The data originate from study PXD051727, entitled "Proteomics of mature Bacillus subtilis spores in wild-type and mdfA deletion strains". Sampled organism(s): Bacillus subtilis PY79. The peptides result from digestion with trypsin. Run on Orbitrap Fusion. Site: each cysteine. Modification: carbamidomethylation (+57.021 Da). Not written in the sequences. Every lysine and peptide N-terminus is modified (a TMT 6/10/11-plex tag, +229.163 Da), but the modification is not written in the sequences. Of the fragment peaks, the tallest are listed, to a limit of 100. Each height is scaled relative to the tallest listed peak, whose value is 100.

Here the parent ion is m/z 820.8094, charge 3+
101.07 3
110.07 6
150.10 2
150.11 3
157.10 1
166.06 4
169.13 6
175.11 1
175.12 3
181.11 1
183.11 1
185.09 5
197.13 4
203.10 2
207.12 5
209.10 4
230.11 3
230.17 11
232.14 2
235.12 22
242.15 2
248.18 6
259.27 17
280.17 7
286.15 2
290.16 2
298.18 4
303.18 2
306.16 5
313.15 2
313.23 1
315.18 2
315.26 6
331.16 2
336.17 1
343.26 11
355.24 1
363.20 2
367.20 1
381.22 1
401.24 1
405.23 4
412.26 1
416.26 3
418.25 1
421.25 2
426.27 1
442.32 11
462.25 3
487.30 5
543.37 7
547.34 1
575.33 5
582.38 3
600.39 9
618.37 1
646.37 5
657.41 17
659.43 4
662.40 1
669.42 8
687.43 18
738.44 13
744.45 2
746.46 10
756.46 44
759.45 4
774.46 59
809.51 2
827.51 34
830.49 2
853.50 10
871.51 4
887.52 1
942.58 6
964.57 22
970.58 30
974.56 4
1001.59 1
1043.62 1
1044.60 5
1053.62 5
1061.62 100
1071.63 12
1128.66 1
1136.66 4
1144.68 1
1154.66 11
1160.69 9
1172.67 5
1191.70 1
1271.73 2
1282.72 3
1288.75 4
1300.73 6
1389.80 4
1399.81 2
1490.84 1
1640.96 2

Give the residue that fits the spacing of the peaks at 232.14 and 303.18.
The gap comes to 71.04. The residue that fits is alanine (A), residue mass 71.04.

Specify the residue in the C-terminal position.
Residue: arginine (R).

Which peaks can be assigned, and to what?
{"y1": 175.12, "y2": 232.14, "y3": 303.18, "y4": 416.26, "y5": 487.30, "y7": 657.41, "y9": 827.51, "y10": 964.57, "y11": 1061.62, "y12": 1160.69, "y13": 1288.75, "y14": 1389.80, "y15": 1490.84, "b1": 343.26, "b2": 442.32, "b3": 543.37, "b4": 600.39, "b5": 687.43, "b6": 774.46, "b7": 871.51, "b8": 970.58, "b9": 1071.63, "b10": 1172.67, "b11": 1300.73, "b12": 1399.81, "y3-NH3": 286.15, "y11-NH3": 1044.60, "y13-NH3": 1271.73, "b4-H2O": 582.38, "b5-H2O": 669.42, "b7-H2O": 853.50, "b9-H2O": 1053.62, "b10-H2O": 1154.66, "b11-H2O": 1282.72, "a1": 315.26, "a5": 659.43, "a6": 746.46, "a8": 942.58, "a10": 1144.68, "internal VG": 157.10, "internal PV-CO": 169.13, "internal TT-CO": 175.11, "internal HA-CO": 181.11, "internal SP": 185.09, "internal PV": 197.13, "internal TT": 203.10, "internal PH-CO": 207.12, "internal HA": 209.10, "internal TQ": 230.11, "internal PH": 235.12, "internal GIA": 242.15, "internal PVT-H2O": 280.17, "internal PVT": 298.18, "internal PHA": 306.16, "internal TTQ-H2O": 313.15, "internal TTQ": 331.16, "internal GIAL": 355.24, "internal VPHA": 405.23, "internal QVPH": 462.25, "internal PHAVGI": 575.33, "imm. Q": 101.07, "imm. H": 110.07, "cleaved tag": 230.17}

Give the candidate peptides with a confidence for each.
IVTGSSPVTTQVPHAVGIALAGR, 99%

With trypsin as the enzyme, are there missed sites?
No missed cleavages.